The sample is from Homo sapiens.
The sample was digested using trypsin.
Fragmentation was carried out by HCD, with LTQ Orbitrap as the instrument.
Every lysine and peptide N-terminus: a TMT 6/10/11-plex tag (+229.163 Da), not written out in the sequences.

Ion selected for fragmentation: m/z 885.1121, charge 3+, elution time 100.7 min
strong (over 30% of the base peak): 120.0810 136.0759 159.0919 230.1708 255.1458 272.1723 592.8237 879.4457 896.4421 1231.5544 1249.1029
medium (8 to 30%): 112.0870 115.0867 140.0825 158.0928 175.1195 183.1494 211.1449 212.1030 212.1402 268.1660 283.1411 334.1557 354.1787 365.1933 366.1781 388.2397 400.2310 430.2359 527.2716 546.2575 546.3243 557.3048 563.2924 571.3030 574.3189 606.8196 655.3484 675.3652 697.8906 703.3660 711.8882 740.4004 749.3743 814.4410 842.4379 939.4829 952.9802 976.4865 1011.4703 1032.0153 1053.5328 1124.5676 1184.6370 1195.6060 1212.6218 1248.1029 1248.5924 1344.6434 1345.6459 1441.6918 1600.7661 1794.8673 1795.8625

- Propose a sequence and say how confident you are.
    GTWERPGGAAPLGYDFWYQPR, confident

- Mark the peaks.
  112.0870: immonium R-17
120.0810: immonium F
136.0759: immonium Y
158.0928: y1-17
159.0919: immonium W
175.1195: y1
183.1494: PL-28 internal
211.1449: PL internal
212.1030: PGG internal
230.1708: cleaved tag
255.1458: y2-17
268.1660: PLG internal
272.1723: y2
283.1411: PGGA internal
334.1557: FW internal
354.1787: PGGAA internal
388.2397: b2
400.2310: y3
430.2359: b5(2+)
527.2716: b8-17(2+)
546.2575: PLGYD internal
546.3243: a3
563.2924: y4
571.3030: b9(2+)
574.3189: b3
606.8196: b10(2+)
655.3484: b11(2+)
675.3652: a4
703.3660: b4
711.8882: b12(2+)
740.4004: b13(2+)
749.3743: y5
842.4379: b5-17
879.4457: b15(2+)
896.4421: y6
939.4829: b6-17
952.9802: b16(2+)
1011.4703: y7
1053.5328: b8-17
1124.5676: b9-17
1195.6060: b10-17
1231.5544: y9
1344.6434: y10
1345.6459: y10 iso1
1441.6918: y11
1794.8673: y16
1795.8625: y16 iso1

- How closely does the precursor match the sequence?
  Taking 885.1098 as the calculated m/z, the error equals +2.6 ppm.